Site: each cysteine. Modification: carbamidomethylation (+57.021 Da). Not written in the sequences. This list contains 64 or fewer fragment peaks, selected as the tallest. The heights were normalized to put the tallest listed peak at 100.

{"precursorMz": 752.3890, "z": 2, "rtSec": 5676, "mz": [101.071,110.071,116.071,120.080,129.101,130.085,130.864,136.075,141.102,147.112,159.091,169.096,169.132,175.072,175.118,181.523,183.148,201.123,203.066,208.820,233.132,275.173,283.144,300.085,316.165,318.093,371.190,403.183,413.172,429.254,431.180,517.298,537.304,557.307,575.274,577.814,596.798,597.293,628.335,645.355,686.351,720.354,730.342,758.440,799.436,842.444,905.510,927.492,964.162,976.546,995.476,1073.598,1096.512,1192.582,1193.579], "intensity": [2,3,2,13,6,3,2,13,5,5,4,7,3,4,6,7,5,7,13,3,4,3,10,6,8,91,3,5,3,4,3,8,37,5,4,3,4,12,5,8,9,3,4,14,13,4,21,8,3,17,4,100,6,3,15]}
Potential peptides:
  SDDLPAFLQELQK, firm
Monoisotopic mass: 1502.7617 Da | Explained intensity: 71% | Bonds covered: 10 of 12 | Source protein: Uncharacterized protein (TGME49_271360, S8GJ19) | Position in protein: 37-49 | Residues the ladder does not order: S1-D2, E10-L11
Explained peaks:
147.112  y1
275.173  y2
517.298  y4
645.355  y5
758.440  y6
905.510  y7
976.546  y8
1073.598  y9
537.304  y9 2+
203.066  b2
318.093  b3
431.180  b4
129.101  y1-H2O
130.085  y1-NH3
628.335  y5-NH3
300.085  b3-H2O
175.072  a2
403.183  a4
141.102  int(PA-CO)
169.096  int(PA)
316.165  int(PAF)
371.190  int(LQE)
557.307  int(PAFLQ)
686.351  int(PAFLQE)
101.071  imm(Q)
120.080  imm(F)

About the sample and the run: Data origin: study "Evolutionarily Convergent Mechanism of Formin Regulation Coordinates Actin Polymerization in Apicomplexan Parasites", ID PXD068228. Source organism: Toxoplasma gondii ME49. The peptides come from proteins digested with trypsin. Spectra from Orbitrap Eclipse.